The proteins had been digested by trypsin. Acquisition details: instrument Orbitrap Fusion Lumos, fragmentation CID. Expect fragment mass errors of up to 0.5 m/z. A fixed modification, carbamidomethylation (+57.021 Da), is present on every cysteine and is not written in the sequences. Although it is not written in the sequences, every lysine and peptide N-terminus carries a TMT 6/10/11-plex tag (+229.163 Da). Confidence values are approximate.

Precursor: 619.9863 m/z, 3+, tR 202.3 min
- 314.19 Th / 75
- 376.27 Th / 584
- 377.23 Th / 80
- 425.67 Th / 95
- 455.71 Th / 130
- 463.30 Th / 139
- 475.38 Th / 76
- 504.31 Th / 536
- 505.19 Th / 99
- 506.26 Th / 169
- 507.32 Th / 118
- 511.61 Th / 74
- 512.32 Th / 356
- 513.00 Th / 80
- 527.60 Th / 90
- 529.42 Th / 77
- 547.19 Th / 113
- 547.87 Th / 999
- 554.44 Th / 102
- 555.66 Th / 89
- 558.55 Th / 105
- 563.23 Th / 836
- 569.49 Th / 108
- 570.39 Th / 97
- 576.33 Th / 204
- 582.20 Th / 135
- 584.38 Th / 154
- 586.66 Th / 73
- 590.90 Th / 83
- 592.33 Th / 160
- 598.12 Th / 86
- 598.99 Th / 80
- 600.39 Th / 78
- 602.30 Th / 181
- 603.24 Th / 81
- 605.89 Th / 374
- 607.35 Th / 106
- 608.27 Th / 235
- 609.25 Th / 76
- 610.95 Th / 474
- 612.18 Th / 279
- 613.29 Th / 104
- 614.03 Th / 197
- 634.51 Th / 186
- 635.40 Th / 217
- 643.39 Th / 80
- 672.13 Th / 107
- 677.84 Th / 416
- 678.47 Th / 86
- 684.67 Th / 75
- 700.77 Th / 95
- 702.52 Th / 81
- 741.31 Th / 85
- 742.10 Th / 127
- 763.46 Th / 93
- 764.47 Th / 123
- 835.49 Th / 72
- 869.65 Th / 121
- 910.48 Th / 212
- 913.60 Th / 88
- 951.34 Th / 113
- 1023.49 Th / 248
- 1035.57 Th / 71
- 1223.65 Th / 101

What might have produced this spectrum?
DMTDAFLAEMQK (99%)

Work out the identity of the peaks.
[(376.27, "y1"), (377.23, "y1 iso1"), (455.71, "b6²⁺"), (504.31, "y2"), (505.19, "y2 iso1"), (512.32, "b7²⁺"), (547.87, "b8²⁺"), (614.03, "p-H2O³⁺"), (635.40, "y3"), (677.84, "b10²⁺"), (742.10, "b11²⁺"), (763.46, "b5"), (764.47, "y4"), (835.49, "y5"), (910.48, "b6"), (1023.49, "b7"), (1223.65, "b9")]